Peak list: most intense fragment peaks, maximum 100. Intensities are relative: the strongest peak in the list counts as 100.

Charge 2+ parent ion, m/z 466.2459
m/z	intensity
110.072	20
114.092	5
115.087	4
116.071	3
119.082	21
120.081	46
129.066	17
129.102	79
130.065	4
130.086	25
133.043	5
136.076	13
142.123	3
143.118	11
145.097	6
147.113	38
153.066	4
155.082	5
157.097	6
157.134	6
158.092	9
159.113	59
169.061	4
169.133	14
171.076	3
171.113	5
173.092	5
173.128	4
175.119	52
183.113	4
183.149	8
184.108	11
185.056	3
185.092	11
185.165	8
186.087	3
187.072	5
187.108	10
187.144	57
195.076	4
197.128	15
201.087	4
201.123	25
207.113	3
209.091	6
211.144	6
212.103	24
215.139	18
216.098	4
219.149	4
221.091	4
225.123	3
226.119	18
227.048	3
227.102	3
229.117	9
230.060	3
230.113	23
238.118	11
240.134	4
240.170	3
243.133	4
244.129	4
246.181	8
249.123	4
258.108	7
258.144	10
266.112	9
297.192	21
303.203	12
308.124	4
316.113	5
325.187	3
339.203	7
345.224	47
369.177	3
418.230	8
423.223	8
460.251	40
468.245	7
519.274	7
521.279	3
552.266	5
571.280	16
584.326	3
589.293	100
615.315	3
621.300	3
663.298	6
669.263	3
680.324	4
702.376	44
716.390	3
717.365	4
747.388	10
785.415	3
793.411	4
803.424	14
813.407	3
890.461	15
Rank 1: GATLEDAVR, probability 0.99
Chemical formula: C38H66N12O15
Monoisotopic mass: 930.4771 Da
Cleavages seen: 6 of 8
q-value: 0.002
Protein match: SFRICE_019526 (LOC118268857, A0A2H1VDG5)
Protein positions: 378-386
Measured neutral mass: 930.477 Da
Order taken from the database: G1-A2, A7-V8
Fragment matches:
b2	129.066
y1-NH3	158.092
y1	175.119
b3-H2O	212.103
b3	230.113
EDA internal	316.113
b4-H2O	325.187
y3	345.224
y4	460.251
y5-H2O	571.280
y5	589.293
y6	702.376
y7-H2O	785.415
y7	803.424

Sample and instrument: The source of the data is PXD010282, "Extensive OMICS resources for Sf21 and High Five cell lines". The study covers Spodoptera frugiperda and Trichoplusia ni. Conditions of this sample: strain: Sf21; material: cells; extract: tryptic peptides, high pH reversed-phase prefractionated; method: MaxQuant Andromeda peak list, HCD FTMS. Protease for the digest: trypsin. These are deconvoluted peaks, so an ion of higher charge, the precursor included, can appear at its 1+ m/z.